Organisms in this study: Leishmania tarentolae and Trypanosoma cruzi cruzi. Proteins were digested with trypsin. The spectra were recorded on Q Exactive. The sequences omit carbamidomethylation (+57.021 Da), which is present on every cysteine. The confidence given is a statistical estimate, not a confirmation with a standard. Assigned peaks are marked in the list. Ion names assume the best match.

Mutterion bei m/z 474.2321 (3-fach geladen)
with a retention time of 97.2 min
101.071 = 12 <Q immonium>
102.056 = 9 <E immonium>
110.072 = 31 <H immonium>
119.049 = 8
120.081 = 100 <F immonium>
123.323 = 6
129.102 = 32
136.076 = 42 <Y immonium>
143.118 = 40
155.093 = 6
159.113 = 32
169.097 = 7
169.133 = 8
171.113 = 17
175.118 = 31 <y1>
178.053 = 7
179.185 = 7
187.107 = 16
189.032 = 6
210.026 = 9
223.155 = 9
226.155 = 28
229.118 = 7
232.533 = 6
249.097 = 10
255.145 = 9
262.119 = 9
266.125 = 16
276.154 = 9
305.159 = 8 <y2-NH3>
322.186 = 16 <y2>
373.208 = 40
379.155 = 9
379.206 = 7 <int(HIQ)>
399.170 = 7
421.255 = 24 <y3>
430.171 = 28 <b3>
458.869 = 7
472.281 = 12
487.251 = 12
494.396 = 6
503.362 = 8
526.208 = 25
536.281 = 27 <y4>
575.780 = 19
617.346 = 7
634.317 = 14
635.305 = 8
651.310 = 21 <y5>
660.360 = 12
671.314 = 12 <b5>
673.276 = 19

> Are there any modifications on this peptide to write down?
No modifications to list.

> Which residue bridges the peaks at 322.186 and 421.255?
That is a gap of 99.069, so it matches valine (V) (residue mass 99.068).

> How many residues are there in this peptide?
11 residues in total.

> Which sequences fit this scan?
* YEHIQVDDVFR - 0.99

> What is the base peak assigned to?
m/z 120.081 is due to F immonium, that is, the immonium ion of phenylalanine.

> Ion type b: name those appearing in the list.
b3 and b5.